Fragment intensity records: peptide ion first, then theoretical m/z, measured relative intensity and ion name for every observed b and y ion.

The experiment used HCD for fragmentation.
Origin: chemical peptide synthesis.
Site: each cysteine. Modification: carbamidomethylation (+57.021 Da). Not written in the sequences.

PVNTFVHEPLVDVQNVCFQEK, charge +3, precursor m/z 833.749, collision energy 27
147.11  1068 <y1>, 197.13  2764 <b2>, 276.16  1099 <y2>, 311.17  1251 <b3>, 398.21  684 <b7(2+)>, 404.21  927 <y3>, 412.22  550 <b4>, 462.73  2200 <b8(2+)>
511.26  1550 <b9(2+)>, 526.75  531 <y8(2+)>, 551.28  1283 <y4>, 559.29  803 <b5>, 567.80  3228 <b10(2+)>, 576.28  320 <y9(2+)>, 617.33  1411 <b11(2+)>, 658.36  890 <b6>
674.85  10000 <b12(2+)>, 711.31  4431 <y5>, 724.38  867 <b13(2+)>, 788.40  2185 <y13(2+)>, 788.41  2185 <b14(2+)>, 795.41  1043 <b7>, 810.38  2108 <y6>, 845.43  1055 <b15(2+)>
894.97  546 <b16(2+)>, 921.45  696 <y15(2+)>, 924.42  6450 <y7>, 970.98  273 <y16(2+)>, 1044.51  468 <y17(2+)>, 1052.48  3381 <y8>, 1095.04  294 <y18(2+)>, 1134.59  1366 <b10>
1151.55  1105 <y9>, 1152.06  1628 <y19(2+)>, 1201.59  327 <y20(2+)>, 1233.66  1122 <b11>, 1266.58  2554 <y10>, 1348.69  1547 <b12>, 1365.65  648 <y11>, 1447.76  890 <b13>
1575.78  1005 <y13>, 1575.82  1005 <b14>

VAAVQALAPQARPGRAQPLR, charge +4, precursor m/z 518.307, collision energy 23
171.11  1450 <b2>, 175.12  46 <y1>, 242.15  1919 <b3>, 341.22  1066 <b4>, 449.60  818 <y12(3+)>, 469.28  415 <b5>, 473.28  1470 <y13(3+)>, 510.97  3306 <y14(3+)>
534.65  5391 <y15(3+)>, 540.31  348 <b6>, 577.34  10000 <y16(3+)>, 610.36  2142 <y17(3+)>, 634.04  3330 <y18(3+)>, 653.40  93 <b7>, 657.72  988 <y19(3+)>, 724.44  54 <b8>

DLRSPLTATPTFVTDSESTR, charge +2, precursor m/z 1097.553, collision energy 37
175.12  8677 <y1>, 229.12  906 <b2>, 276.17  1063 <y2>, 363.20  3738 <y3>, 385.22  2930 <b3>, 472.25  1460 <b4>, 579.27  10000 <y5>, 955.52  1921 <b9>
1040.04  5229 <y19(2+)>, 1239.59  2932 <y11>, 1340.63  1245 <y12>, 1411.67  1653 <y13>, 1512.72  1740 <y14>, 1615.83  1633 <b15>, 1722.85  1398 <y16>